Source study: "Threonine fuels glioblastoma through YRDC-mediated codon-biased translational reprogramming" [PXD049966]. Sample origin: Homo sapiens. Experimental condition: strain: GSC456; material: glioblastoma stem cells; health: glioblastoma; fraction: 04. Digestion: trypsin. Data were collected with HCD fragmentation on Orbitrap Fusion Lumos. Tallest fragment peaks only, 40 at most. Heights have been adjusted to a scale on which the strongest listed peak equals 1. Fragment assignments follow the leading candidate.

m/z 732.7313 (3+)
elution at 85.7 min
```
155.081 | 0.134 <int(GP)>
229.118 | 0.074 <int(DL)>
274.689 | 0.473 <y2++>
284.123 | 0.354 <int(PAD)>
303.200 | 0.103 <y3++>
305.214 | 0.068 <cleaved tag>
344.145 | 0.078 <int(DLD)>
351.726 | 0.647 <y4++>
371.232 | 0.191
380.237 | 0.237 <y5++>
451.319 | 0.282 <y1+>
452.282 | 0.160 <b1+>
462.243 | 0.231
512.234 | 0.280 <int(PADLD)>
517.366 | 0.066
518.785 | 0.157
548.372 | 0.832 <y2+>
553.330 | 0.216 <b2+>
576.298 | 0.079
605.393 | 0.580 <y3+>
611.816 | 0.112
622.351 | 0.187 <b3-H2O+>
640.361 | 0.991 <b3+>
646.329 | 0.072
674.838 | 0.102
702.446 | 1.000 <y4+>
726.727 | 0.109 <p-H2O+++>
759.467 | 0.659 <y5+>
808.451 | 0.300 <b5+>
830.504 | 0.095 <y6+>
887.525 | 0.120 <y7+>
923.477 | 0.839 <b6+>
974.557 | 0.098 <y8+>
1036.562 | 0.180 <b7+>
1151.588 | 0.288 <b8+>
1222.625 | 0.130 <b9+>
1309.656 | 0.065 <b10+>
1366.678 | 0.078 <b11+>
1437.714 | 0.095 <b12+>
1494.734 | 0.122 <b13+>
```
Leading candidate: [+304.2071]-FTSPADLDASGAGPGPK[+304.2071]
Confidence: high, 99%
Formula: C85[13C]14H156N20[15N]4O31
Share of listed intensity explained: 91%
Backbone bonds with an ion: 15 of 16
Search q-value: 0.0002
Source protein: Guanine nucleotide exchange factor VAV2 (VAV2, P52735)
Position in protein: 574-590
Species: Homo sapiens
Measured neutral mass: 2195.172 Da
Residues whose order the peaks leave open: P4-A5